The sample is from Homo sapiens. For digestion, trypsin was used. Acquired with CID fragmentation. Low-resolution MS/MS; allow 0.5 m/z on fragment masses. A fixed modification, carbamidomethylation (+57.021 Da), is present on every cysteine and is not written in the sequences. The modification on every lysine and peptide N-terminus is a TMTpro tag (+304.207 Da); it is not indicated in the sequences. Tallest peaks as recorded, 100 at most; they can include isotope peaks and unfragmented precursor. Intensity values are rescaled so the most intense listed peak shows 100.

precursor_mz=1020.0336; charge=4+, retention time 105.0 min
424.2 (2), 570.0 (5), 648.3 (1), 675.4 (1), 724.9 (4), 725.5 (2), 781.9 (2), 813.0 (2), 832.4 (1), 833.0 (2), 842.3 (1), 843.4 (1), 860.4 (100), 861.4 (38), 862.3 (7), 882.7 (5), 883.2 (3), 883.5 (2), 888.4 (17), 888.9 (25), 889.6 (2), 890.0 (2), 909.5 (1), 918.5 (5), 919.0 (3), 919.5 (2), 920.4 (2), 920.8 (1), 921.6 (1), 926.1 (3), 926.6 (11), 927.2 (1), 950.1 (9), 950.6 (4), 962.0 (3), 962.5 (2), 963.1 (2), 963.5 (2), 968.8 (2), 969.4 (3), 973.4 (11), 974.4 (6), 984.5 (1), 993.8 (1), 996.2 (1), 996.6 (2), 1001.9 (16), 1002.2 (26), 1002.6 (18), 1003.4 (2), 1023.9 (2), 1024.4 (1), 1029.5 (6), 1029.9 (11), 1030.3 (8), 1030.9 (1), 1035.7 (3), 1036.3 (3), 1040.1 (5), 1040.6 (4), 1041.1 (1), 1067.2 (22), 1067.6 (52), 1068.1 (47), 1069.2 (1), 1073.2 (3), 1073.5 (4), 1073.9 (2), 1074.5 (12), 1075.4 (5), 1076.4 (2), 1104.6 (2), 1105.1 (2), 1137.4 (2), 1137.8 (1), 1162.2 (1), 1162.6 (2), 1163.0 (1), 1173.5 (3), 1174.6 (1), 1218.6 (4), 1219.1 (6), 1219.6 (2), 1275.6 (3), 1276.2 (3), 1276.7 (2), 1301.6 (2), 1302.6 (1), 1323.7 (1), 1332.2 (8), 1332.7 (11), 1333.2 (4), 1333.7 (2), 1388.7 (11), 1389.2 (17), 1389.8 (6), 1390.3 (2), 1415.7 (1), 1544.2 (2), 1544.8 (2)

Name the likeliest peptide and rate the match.
KINSSPNVNTTASGVEDLNIIQVTIPDDDNER
Certainty: high, 99%

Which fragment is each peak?
b5²⁺ 570.0
b8²⁺ 724.9
b9²⁺ 781.9
y7 860.4
y7 13C 861.4
b11²⁺ 883.2
b12²⁺ 918.5
y16-H2O²⁺ 926.6
y8 973.4
y8 13C 974.4
b15²⁺ 1040.1
y9 1074.5
y9 13C 1075.4
y10 1173.5
y10 13C 1174.6
b19²⁺ 1275.6
y11 1301.6
y11 13C 1302.6
b20²⁺ 1332.2
b21²⁺ 1389.2

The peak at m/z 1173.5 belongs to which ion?
You are looking at y10 at m/z 1173.5, which corresponds to the last 10 residues (VTIPDDDNER), charge 1+.

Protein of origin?
General transcription factor II-I (GTF2I, P78347), residues 827 to 858.

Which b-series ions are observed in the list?
b5, b8, b9, b11, b12, b15, b19, b20 and b21.

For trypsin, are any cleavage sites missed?
1, after K1.